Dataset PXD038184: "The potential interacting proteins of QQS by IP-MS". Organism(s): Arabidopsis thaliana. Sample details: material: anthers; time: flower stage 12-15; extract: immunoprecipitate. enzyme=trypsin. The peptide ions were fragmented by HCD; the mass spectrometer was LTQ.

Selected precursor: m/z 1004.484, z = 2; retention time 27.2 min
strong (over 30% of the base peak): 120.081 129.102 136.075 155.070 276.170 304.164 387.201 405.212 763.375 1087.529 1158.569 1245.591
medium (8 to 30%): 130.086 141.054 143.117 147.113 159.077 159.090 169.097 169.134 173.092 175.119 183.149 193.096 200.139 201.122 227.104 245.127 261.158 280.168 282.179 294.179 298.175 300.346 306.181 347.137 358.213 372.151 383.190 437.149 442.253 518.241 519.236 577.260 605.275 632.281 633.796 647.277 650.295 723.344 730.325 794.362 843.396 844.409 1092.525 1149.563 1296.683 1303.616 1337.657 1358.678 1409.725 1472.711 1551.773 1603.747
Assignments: {"147.113": "y1 +K", "294.179": "y2 +F", "730.325": "y5 +C(cam)EF", "843.396": "y6 +I", "1087.529": "y8 +PF", "1158.569": "y9 +A", "1245.591": "y10 +S", "1358.678": "y11 +L", "1472.711": "y12 +N", "1603.747": "y13 +M", "304.164": "b2 +(cam)-VF", "405.212": "b3 +T", "650.295": "b5 +MN", "763.375": "b6 +L", "130.086": "y1-NH3", "844.409": "y14-NH3²⁺", "387.201": "b3-H2O", "518.241": "b4-H2O", "632.281": "b5-H2O", "129.102": "a1", "276.170": "a2", "159.077": "int(SA)", "169.097": "int(AP)", "201.122": "int(LS)", "245.127": "int(PF)", "261.158": "int(FI)", "347.137": "int(TMN)", "358.213": "int(PFI)", "437.149": "int(C(cam)EF)", "120.081": "Imm-F"}
Candidate sequences:
#1 (cam)-VFTMNLSAPFIC(cam)EFFK [75%]
#2 none of these [25%]
Observed mass: 2006.953 Da